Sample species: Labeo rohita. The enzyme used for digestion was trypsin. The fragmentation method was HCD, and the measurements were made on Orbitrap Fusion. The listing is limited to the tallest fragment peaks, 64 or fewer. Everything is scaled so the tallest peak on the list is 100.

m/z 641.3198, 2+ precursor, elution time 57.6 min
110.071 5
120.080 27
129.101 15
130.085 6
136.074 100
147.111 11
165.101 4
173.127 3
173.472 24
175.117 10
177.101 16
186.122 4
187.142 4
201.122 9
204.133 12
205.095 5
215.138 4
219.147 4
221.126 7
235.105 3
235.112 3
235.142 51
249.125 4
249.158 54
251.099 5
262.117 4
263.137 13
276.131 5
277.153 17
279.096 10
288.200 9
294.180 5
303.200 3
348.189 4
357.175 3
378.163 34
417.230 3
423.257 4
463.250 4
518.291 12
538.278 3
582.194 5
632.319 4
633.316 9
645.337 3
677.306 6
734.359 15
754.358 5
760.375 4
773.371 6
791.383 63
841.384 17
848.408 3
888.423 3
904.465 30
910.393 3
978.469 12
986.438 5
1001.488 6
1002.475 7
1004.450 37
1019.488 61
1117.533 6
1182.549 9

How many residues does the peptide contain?
Its length is 11 residues.

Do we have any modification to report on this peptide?
The answer is no.

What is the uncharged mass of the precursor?
(m/z − 1.00728) × 2 = 1280.625 Da.

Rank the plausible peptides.
VYDLGTDTELR - secure

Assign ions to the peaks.
175.117 y1, 288.200 y2, 518.291 y4, 633.316 y5, 734.359 y6, 791.383 y7, 904.465 y8, 1019.488 y9, 1182.549 y10, 263.137 b2, 378.163 b3, 773.371 y7-H2O, 1001.488 y9-H2O, 235.142 a2, 251.099 internal-YD-CO, 279.096 internal-YD, 136.074 imm. Y

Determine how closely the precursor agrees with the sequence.
The expected m/z is 641.3197, making the error +0.2 ppm.

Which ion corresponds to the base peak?
The peak at m/z 136.074 is assigned to imm. Y, which represents the immonium ion of tyrosine.